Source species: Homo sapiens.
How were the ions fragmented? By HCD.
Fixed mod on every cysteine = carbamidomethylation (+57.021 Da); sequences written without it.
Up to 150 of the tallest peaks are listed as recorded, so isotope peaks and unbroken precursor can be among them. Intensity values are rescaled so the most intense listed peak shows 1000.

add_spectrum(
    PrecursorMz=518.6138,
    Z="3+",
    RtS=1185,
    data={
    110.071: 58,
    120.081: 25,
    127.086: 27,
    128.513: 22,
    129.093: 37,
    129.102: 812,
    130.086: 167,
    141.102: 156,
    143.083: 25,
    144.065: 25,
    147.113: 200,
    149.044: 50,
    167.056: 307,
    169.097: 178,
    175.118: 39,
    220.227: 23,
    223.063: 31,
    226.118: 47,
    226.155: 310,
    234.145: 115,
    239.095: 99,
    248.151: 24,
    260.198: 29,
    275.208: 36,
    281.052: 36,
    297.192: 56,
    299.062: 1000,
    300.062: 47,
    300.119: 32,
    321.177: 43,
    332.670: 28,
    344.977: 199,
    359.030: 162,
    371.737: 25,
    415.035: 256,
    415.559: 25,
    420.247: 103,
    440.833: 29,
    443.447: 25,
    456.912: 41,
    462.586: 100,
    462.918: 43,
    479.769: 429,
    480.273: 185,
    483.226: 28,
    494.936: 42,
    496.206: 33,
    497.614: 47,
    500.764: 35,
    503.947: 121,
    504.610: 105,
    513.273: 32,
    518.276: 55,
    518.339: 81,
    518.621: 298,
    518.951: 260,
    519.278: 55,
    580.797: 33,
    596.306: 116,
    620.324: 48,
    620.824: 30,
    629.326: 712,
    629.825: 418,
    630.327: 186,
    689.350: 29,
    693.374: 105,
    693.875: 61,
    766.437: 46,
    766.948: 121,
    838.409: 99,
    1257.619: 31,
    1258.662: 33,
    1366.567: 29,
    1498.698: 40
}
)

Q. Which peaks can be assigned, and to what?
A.
mz,ion
147.113,y1
234.145,y2
321.177,y3
420.247,y4
689.350,y7
479.769,y9++
580.797,y11++
629.326,y12++
693.374,y13++
462.586,y13+++
494.936,y14+++
169.097,b2
297.192,b3
596.306,b6
129.102,y1-H2O
130.086,y1-NH3
620.324,y12-H2O++
141.102,a2
300.119,internal PSD
462.918,y13+++ iso1
480.273,y9++ iso1
620.824,y12-H2O++ iso1
629.825,y12++ iso1
630.327,y12++ iso2
693.875,y13++ iso1

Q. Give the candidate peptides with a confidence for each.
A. APKPSDLRPGDVSSK
Match probability: 99%